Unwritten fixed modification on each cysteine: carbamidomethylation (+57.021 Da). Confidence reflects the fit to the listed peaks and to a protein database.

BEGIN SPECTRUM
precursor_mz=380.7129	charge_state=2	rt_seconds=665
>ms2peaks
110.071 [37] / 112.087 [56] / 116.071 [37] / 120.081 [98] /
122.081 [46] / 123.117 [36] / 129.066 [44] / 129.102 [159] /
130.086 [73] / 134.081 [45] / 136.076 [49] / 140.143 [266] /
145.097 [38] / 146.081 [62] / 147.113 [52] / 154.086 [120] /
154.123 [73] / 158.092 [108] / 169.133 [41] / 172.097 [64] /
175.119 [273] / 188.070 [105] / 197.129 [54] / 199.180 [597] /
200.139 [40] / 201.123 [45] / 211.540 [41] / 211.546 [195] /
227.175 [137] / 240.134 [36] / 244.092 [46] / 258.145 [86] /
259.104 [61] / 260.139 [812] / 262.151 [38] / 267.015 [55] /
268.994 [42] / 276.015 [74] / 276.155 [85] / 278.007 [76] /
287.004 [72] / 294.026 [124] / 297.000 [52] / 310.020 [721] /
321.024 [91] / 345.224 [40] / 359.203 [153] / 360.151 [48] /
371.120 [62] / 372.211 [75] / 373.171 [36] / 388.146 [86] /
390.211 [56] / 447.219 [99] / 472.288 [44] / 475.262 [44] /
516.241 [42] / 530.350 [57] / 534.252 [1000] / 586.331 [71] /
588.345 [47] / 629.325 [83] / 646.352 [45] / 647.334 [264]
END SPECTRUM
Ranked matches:
* LLSGNEK	50%
* LISGNEK	50%
Identified fragments (best match):
147.113 y1
276.155 y2
447.219 y4
534.252 y5
647.334 y6
227.175 b2
129.102 y1-H2O
130.086 y1-NH3
258.145 y2-H2O
373.171 y3-NH3
516.241 y5-H2O
629.325 y6-H2O
199.180 a2
259.104 internal SGN
388.146 internal SGNE

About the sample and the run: Experimental condition: material: paint reconstruction (mock-up). Cleaved with trypsin. MS/MS fragmentation: HCD.